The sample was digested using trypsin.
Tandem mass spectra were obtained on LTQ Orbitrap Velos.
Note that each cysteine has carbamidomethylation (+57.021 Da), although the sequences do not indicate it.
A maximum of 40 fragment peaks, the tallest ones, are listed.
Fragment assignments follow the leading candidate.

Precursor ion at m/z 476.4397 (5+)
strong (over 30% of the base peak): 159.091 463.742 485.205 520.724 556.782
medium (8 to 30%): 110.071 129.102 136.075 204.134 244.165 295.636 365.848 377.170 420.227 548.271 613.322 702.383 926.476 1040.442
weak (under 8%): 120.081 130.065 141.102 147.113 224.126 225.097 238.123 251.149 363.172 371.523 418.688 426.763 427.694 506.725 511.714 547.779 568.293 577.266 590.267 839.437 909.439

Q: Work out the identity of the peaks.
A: [(147.113, "y1 +K"), (204.134, "y2 +G"), (702.383, "y6"), (839.437, "y7 +H"), (420.227, "y7++"), (926.476, "y8 +S"), (463.742, "y8++"), (556.782, "y9++ +W"), (371.523, "y9+++"), (613.322, "y10++ +L"), (251.149, "b2 +HI"), (238.123, "b4++ +SH"), (590.267, "b5 +D"), (295.636, "b5++"), (377.170, "b6++ +Y"), (427.694, "b7++ +T"), (485.205, "b8++ +D"), (1040.442, "b9 +A"), (520.724, "b9++"), (577.266, "b10++ +L"), (129.102, "y1-H2O"), (547.779, "y9-H2O++"), (548.271, "y9-NH3++"), (418.688, "b7-H2O++"), (511.714, "b9-H2O++"), (225.097, "SH internal"), (110.071, "imm H"), (136.075, "imm Y"), (159.091, "imm W")]

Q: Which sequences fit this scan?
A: HISHDYTDALLWSHNRVEGK
Confidence: 0.99